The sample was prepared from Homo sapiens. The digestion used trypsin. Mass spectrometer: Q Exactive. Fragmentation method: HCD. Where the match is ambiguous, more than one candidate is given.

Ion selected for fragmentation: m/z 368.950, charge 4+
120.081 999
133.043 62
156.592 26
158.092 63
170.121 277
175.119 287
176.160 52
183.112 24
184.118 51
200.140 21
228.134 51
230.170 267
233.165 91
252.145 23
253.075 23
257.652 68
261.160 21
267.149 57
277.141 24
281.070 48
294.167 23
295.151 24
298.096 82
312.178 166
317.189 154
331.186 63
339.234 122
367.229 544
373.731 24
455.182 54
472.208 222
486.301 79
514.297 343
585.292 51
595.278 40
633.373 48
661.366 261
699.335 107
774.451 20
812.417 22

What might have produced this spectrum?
{"(+229.16)-HFFINIC(+57.02)HR": "almost certain"}

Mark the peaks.
y1+ 175.119; y2+ 312.178; y2++ 156.592; y3+ 472.208; y4+ 585.292; y5+ 699.335; y6+ 812.417; b1+ 367.229; b1++ 184.118; b2+ 514.297; b2++ 257.652; b3+ 661.366; b3++ 331.186; b4+ 774.451; y1-NH3+ 158.092; y2-H2O+ 294.167; y2-NH3+ 295.151; y3-NH3+ 455.182; a1+ 339.234; a2+ 486.301; a3+ 633.373; int(IN-CO) 200.140; int(IN) 228.134; int(FI-CO) 233.165; int(FI) 261.160; int(C(+57.02)H) 298.096; F immonium 120.081; C(cam) immonium 133.043; tag ion 230.170

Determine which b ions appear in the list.
b1, b2, b3 and b4.

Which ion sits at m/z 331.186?
You are looking at b3++ at m/z 331.186, which corresponds to the first 3 residues (HFF), charge 2+.